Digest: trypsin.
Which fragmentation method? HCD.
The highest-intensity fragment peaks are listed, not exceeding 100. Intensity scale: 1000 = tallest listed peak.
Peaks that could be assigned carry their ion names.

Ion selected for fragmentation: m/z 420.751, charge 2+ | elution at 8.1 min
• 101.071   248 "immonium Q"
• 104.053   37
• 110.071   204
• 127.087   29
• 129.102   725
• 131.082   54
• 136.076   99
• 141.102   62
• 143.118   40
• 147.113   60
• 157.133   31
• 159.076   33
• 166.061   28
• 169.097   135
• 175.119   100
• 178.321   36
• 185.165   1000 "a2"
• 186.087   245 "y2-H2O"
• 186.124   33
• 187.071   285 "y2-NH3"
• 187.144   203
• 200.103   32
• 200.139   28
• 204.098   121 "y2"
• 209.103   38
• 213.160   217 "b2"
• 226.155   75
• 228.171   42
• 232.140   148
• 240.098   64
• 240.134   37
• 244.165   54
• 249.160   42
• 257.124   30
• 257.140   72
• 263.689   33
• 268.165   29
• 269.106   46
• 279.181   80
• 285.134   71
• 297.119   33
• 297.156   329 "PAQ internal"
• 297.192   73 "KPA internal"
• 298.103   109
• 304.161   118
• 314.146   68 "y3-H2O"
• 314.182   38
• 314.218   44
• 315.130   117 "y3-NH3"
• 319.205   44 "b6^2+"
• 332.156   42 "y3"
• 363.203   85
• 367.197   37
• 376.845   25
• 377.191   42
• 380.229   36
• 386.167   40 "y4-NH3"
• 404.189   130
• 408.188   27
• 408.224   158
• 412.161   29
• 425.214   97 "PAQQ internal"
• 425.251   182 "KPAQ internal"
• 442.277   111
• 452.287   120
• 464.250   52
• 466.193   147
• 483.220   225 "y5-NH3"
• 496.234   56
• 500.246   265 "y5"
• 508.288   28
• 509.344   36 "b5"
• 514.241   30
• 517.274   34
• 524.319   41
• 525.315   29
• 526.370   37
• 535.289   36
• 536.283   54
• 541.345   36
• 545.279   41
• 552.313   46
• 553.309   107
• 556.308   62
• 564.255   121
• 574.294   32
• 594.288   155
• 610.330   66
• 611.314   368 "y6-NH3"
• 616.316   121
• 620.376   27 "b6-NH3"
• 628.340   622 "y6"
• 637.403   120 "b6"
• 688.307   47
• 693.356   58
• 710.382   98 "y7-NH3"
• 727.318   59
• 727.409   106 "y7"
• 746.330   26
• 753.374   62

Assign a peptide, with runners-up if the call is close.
{"LVKPAQQG": "near certain"}

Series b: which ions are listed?
b2, b5 and b6.

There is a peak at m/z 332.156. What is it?
That peak, m/z 332.156, is y3: the last 3 residues (QQG), charge 1+.

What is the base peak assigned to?
m/z 185.165 is due to a2, that is, the first 2 residues (LV), charge 1+, minus CO.

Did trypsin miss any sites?
None present.